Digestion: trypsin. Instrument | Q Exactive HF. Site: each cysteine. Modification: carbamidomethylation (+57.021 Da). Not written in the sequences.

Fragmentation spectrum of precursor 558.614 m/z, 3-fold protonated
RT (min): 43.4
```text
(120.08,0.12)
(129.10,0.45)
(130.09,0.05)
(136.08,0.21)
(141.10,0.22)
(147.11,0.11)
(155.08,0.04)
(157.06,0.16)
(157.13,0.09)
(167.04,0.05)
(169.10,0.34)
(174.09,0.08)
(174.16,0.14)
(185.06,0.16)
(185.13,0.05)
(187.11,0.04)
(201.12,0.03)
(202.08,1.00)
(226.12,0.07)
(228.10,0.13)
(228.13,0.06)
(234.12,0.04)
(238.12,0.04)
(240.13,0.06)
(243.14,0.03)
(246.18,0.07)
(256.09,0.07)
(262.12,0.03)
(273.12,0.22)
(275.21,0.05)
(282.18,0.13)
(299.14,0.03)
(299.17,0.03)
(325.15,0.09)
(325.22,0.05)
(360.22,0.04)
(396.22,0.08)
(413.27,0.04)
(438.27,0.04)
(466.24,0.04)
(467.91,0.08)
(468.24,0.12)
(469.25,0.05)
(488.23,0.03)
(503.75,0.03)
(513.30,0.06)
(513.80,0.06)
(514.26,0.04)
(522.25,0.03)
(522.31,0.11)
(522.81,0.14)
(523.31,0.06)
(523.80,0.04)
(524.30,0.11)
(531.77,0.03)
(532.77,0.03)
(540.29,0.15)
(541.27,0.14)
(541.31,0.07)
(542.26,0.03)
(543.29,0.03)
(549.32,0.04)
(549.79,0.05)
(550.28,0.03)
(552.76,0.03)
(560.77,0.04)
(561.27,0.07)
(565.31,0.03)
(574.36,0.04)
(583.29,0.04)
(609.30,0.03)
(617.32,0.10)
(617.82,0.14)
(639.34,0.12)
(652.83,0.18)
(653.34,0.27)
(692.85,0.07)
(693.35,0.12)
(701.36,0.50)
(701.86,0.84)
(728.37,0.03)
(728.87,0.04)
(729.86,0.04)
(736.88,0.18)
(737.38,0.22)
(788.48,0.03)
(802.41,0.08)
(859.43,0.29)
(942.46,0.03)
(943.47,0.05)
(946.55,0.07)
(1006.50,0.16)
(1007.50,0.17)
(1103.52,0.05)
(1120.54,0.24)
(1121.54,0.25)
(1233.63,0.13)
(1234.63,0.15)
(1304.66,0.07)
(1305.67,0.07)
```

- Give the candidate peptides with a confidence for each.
  SNAPALNFGYNSYKK (99%)

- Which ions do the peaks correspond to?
  120.08 -> F immonium | 129.10 -> y(1)-H2O | 130.09 -> y(1)-NH3 | 136.08 -> Y immonium | 147.11 -> y(1) | 174.09 -> a(2) | 185.06 -> b(2)-NH3 | 202.08 -> b(2) | 240.13 -> internal APA | 256.09 -> b(3)-NH3 | 273.12 -> b(3) | 275.21 -> y(2) | 282.18 -> internal PAL | 299.17 -> internal ALN | 396.22 -> internal PALN | 438.27 -> y(3) | 467.91 -> y(12)(3+) | 468.24 -> y(12)(3+) iso1 | 503.75 -> y(8)(2+) | 543.29 -> internal PALNF | 560.77 -> y(9)(2+) | 617.32 -> y(10)(2+) | 617.82 -> y(10)(2+) iso1 | 639.34 -> y(5) | 652.83 -> y(11)(2+) | 653.34 -> y(11)(2+) iso1 | 692.85 -> y(12)-NH3(2+) | 701.36 -> y(12)(2+) | 701.86 -> y(12)(2+) iso1 | 736.88 -> y(13)(2+) | 737.38 -> y(13)(2+) iso1 | 802.41 -> y(6) | 859.43 -> y(7) | 1006.50 -> y(8) | 1007.50 -> y(8) iso1 | 1103.52 -> y(9)-NH3 | 1120.54 -> y(9) | 1121.54 -> y(9) iso1 | 1233.63 -> y(10) | 1234.63 -> y(10) iso1 | 1304.66 -> y(11) | 1305.67 -> y(11) iso1